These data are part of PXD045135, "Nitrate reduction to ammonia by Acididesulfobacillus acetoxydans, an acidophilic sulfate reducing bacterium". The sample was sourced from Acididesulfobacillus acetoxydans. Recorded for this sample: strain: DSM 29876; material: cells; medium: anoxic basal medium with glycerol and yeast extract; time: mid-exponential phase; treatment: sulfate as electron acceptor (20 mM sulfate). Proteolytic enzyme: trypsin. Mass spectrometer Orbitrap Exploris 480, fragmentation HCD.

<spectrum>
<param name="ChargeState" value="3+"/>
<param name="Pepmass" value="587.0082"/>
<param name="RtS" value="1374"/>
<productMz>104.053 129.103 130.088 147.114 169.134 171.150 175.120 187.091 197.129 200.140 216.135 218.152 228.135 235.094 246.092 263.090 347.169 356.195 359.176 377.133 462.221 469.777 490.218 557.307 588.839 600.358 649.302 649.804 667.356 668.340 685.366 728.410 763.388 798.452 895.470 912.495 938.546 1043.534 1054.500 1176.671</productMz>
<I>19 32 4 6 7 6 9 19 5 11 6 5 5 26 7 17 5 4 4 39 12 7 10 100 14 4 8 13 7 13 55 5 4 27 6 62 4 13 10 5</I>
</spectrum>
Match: VVAVDVPAGGPLPHFRK
ID confidence: weak
Annotated peaks:
* 129.103 = y_1-H2O
* 130.088 = y_1-NH3
* 147.114 = y_1
* 171.150 = a_2
* 588.839 = y_11^2
* 667.356 = y_5-NH3
* 798.452 = b_16-NH3^2
* 1176.671 = y_11